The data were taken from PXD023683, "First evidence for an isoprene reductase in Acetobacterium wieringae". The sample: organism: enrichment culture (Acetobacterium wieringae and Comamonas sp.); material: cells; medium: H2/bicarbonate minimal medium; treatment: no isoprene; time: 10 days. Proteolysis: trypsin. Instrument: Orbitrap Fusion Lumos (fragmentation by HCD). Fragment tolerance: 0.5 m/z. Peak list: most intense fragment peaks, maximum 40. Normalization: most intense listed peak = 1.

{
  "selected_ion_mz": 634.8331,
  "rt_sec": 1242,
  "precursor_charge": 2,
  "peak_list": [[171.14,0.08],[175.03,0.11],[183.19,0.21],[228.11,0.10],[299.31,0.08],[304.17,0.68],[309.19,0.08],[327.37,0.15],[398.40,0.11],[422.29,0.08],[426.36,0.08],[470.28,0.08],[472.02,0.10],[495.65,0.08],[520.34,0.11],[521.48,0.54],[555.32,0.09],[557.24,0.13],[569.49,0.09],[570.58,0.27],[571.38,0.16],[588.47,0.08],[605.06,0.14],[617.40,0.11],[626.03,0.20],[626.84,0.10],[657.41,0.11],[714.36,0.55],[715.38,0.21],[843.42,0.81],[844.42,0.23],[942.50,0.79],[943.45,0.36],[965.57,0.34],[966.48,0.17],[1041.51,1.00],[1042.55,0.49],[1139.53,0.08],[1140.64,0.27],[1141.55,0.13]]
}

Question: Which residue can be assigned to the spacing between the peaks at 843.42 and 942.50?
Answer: It works out to 99.08, which fits valine (V) (residue mass 99.07).

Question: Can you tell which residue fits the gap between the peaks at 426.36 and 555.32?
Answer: Taking the difference yields 128.96, in agreement with glutamate (E), residue mass 129.04.

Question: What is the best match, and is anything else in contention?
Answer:
- KVVVEGHTDER (firm, 99%)

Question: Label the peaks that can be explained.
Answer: 175.03 is y1, 228.11 is b2, 299.31 is a3, 304.17 is y2, 309.19 is b3-H2O, 327.37 is b3, 398.40 is a4, 422.29 is y7^2, 426.36 is b4, 472.02 is y8^2, 520.34 is y4, 521.48 is y9^2, 555.32 is b5, 626.03 is precursor-H2O^2, 657.41 is y5, 714.36 is y6, 715.38 is y6 iso1, 843.42 is y7, 844.42 is y7 iso1, 942.50 is y8, 943.45 is y8 iso1, 965.57 is b9, 966.48 is b9 iso1, 1041.51 is y9, 1042.55 is y9 iso1, 1140.64 is y10, 1141.55 is y10 iso1

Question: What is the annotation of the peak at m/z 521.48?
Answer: m/z 521.48 is assigned as y9^2, that is, the last 9 residues (VVEGHTDER), charge 2+.

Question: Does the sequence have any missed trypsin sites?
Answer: Yes, 1: after K1.

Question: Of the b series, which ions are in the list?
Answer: b2, b3, b4, b5 and b9.